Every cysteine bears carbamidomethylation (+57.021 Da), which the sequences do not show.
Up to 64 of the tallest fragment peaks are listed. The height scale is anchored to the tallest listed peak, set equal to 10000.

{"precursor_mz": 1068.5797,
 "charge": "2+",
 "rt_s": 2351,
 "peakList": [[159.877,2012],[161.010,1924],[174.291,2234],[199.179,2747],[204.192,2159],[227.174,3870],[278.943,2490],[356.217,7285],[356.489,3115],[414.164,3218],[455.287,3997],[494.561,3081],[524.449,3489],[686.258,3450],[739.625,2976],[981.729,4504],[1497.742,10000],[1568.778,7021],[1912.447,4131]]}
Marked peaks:
1497.74 → y13+
356.22 → b3+
1568.78 → y14+
455.29 → b4+
227.17 → b2+
199.18 → a2+
Peptide matches:
* LIEVIAGYNTTDETVEKIK (probable)
Chemical formula: C95H158N22O33
Monoisotopic mass: 2135.1362 Da
Share of listed intensity explained: 47%
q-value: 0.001

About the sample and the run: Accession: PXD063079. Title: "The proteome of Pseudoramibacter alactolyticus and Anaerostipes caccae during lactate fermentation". Organisms in this study: Anaerostipes caccae and Pseudoramibacter alactolyticus. Sample details: material: cells; time: mid-exponential phase. Enzymatic digestion was performed using trypsin. Fragmentation by HCD; spectra measured on Q Exactive.